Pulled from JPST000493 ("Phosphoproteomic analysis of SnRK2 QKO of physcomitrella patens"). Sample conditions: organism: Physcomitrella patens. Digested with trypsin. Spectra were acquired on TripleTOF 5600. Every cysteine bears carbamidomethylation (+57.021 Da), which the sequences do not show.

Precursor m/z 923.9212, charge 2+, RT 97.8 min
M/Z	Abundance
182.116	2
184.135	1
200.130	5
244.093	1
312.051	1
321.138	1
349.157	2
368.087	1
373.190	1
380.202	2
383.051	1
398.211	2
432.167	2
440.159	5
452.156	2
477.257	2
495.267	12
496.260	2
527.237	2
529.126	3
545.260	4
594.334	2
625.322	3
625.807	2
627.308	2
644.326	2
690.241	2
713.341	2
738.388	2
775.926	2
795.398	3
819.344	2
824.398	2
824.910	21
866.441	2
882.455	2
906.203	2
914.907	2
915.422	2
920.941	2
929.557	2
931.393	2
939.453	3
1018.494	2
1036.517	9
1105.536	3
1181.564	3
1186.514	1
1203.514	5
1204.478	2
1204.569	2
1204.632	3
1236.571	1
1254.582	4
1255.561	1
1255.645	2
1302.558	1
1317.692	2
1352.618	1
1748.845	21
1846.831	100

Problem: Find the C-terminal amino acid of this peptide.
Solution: It is lysine (K).

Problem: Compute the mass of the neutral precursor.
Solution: Subtract 1.00728 from the m/z and multiply the result by 2: 1845.828 Da.

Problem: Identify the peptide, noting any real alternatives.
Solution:
  TSDQLVS[Phospho]PGSGSGVPGGHK - very high, 99%

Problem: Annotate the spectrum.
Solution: 398.211 = y4; 495.267 = y5; 594.334 = y6; 738.388 = y8; 795.398 = y9; 882.455 = y10; 939.453 = y11; 1036.517 = y12; 1203.514 = y13; 1302.558 = y14; 432.167 = b4; 545.260 = b5; 644.326 = b6; 380.202 = y4-H2O; 1018.494 = y12-H2O; 1105.536 = y13-H3PO4; 1317.692 = y15-H3PO4; 824.398 = y18-H3PO4++; 527.237 = b5-H2O; 627.308 = b6-NH3; 713.341 = b7-H3PO4; 1254.582 = b14-H3PO4; 914.907 = p-H2O++; 915.422 = p-NH3++; 1846.831 = p

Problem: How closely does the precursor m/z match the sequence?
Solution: Against the calculated m/z of 923.9202, the error is +1.1 ppm.

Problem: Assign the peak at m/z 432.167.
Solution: m/z 432.167 is b4: the first 4 residues (TSDQ), charge 1+.

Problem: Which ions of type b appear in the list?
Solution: b4, b5 and b6.

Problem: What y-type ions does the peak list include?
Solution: y4, y5, y6, y8, y9, y10, y11, y12, y13 and y14.